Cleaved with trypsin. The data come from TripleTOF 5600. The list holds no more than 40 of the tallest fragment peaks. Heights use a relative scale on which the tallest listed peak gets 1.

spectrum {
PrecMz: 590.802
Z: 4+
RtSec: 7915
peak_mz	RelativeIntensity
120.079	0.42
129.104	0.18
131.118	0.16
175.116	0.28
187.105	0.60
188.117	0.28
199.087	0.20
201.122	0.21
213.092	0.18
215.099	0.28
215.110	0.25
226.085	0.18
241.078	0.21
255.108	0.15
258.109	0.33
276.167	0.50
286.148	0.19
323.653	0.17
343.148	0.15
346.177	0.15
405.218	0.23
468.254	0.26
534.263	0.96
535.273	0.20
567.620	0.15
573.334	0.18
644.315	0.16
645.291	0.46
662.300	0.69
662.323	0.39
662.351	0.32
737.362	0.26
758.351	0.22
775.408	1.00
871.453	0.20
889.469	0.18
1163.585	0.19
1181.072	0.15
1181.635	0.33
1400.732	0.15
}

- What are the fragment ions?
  [(175.116, "y1 +R"), (276.167, "y2 +T"), (405.218, "y3 +E"), (534.263, "y4 +E"), (662.300, "y5 +Q"), (775.408, "y6 +L"), (215.099, "b2 +DV"), (286.148, "b3 +A"), (758.351, "b8"), (871.453, "b9 +L"), (644.315, "y5-H2O"), (645.291, "y5-NH3"), (468.254, "b5-H2O"), (187.105, "a2"), (201.122, "internal SL"), (258.109, "internal QE"), (535.273, "y4 iso1")]

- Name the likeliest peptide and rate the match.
  - DVASLGSQLQDTQELLQEETR	almost certain, 99%

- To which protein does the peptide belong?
  Myosin-11 (Myh11, O08638), residues 1309 to 1329.

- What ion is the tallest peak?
  Identity of m/z 775.408: y6 - the last 6 residues (LQEETR), charge 1+.

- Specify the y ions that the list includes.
  y1, y2, y3, y4, y5 and y6.

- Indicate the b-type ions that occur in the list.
  b2, b3, b8 and b9.